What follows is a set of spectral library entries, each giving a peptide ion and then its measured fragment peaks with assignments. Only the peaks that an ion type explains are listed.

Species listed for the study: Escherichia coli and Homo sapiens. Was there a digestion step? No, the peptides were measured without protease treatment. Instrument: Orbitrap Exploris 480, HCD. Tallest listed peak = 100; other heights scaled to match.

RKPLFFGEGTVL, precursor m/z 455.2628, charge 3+
m/z 120.081, RelativeIntensity 84.28, ann F immonium
m/z 132.102, RelativeIntensity 100.00, ann y1
m/z 141.066, RelativeIntensity 4.37, ann int(GT-18)
m/z 159.077, RelativeIntensity 5.73, ann int(GT)
m/z 169.061, RelativeIntensity 3.92, ann int(GE-18)
m/z 183.149, RelativeIntensity 6.97, ann int(PL-28)
m/z 187.071, RelativeIntensity 10.97, ann int(GE)
m/z 205.097, RelativeIntensity 7.14, ann int(FG)
m/z 211.145, RelativeIntensity 6.96, ann int(PL)
m/z 231.170, RelativeIntensity 12.68, ann y2
m/z 244.093, RelativeIntensity 6.95, ann int(GEG)
m/z 267.150, RelativeIntensity 11.02, ann int(FF-28)
m/z 285.203, RelativeIntensity 7.87, ann b2
m/z 295.144, RelativeIntensity 5.21, ann int(FF)
m/z 334.139, RelativeIntensity 5.70, ann int(FGE)
m/z 395.243, RelativeIntensity 4.31, ann b6^2
m/z 488.273, RelativeIntensity 12.13, ann b8^2
m/z 495.341, RelativeIntensity 9.13, ann b4
m/z 507.784, RelativeIntensity 4.79, ann b9-18^2
m/z 516.785, RelativeIntensity 17.32, ann b9^2
m/z 558.304, RelativeIntensity 46.36, ann b10-18^2
m/z 567.309, RelativeIntensity 12.38, ann b10^2
m/z 642.409, RelativeIntensity 18.90, ann b5
m/z 789.479, RelativeIntensity 14.65, ann b6
m/z 846.502, RelativeIntensity 9.91, ann b7
m/z 975.541, RelativeIntensity 8.29, ann b8
m/z 1004.563, RelativeIntensity 5.65, ann a9
m/z 1032.561, RelativeIntensity 13.21, ann b9
m/z 1105.616, RelativeIntensity 9.08, ann a10
m/z 1115.600, RelativeIntensity 27.49, ann b10-18
m/z 1133.609, RelativeIntensity 14.31, ann b10
Est. probability: 99%

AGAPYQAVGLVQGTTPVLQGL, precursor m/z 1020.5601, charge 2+
m/z 132.102, RelativeIntensity 20.12, ann y1
m/z 136.076, RelativeIntensity 27.25, ann Y immonium
m/z 169.134, RelativeIntensity 53.47, ann int(PV-28)
m/z 186.088, RelativeIntensity 11.56, ann int(QG)
m/z 197.129, RelativeIntensity 61.28, ann int(PV)
m/z 233.128, RelativeIntensity 16.35, ann int(PY-28)
m/z 242.150, RelativeIntensity 64.31, ann int(LQ)
m/z 261.123, RelativeIntensity 12.36, ann int(PY)
m/z 299.172, RelativeIntensity 75.73, ann y3-18
m/z 300.152, RelativeIntensity 21.11, ann y3-17
m/z 310.213, RelativeIntensity 33.86, ann int(PVL)
m/z 317.182, RelativeIntensity 39.43, ann y3
m/z 389.182, RelativeIntensity 60.69, ann int(PYQ)
m/z 413.242, RelativeIntensity 14.26, ann y4-17
m/z 430.266, RelativeIntensity 30.35, ann y4
m/z 438.273, RelativeIntensity 50.54, ann int(PVLQ)
m/z 460.219, RelativeIntensity 52.10, ann b5
m/z 495.297, RelativeIntensity 10.32, ann int(PVLQG)
m/z 559.289, RelativeIntensity 30.52, ann int(PYQAV)
m/z 588.278, RelativeIntensity 28.88, ann b6
m/z 609.364, RelativeIntensity 11.16, ann y6-17
m/z 616.311, RelativeIntensity 11.76, ann int(PYQAVG)
m/z 626.389, RelativeIntensity 100.00, ann y6
m/z 642.294, RelativeIntensity 12.49, ann b7-17
m/z 659.316, RelativeIntensity 36.16, ann b7
m/z 727.438, RelativeIntensity 20.67, ann y7
m/z 730.394, RelativeIntensity 20.40, ann a8
m/z 758.384, RelativeIntensity 58.30, ann b8
m/z 815.406, RelativeIntensity 20.23, ann b9
m/z 900.493, RelativeIntensity 14.55, ann a10
m/z 928.491, RelativeIntensity 44.65, ann b10
m/z 1013.564, RelativeIntensity 13.92, ann y10
m/z 1027.559, RelativeIntensity 42.55, ann b11
m/z 1155.620, RelativeIntensity 19.68, ann b12
m/z 1396.725, RelativeIntensity 20.54, ann b15-18
m/z 1414.739, RelativeIntensity 12.07, ann b15
Est. probability: 99%

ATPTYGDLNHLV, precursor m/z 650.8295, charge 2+
m/z 110.071, RelativeIntensity 100.00, ann H immonium
m/z 136.076, RelativeIntensity 68.14, ann Y immonium
m/z 145.097, RelativeIntensity 29.39, ann a2
m/z 155.081, RelativeIntensity 11.07, ann b2-18
m/z 173.092, RelativeIntensity 33.83, ann b2
m/z 368.230, RelativeIntensity 18.05, ann y3
m/z 482.274, RelativeIntensity 9.60, ann y4
m/z 564.789, RelativeIntensity 34.34, ann y10^2
m/z 595.360, RelativeIntensity 10.07, ann y5
m/z 767.407, RelativeIntensity 37.83, ann y7
m/z 930.471, RelativeIntensity 49.31, ann y8
m/z 1014.498, RelativeIntensity 7.98, ann y9-17
m/z 1031.519, RelativeIntensity 32.62, ann y9
m/z 1128.572, RelativeIntensity 21.59, ann y10
Est. probability: 99%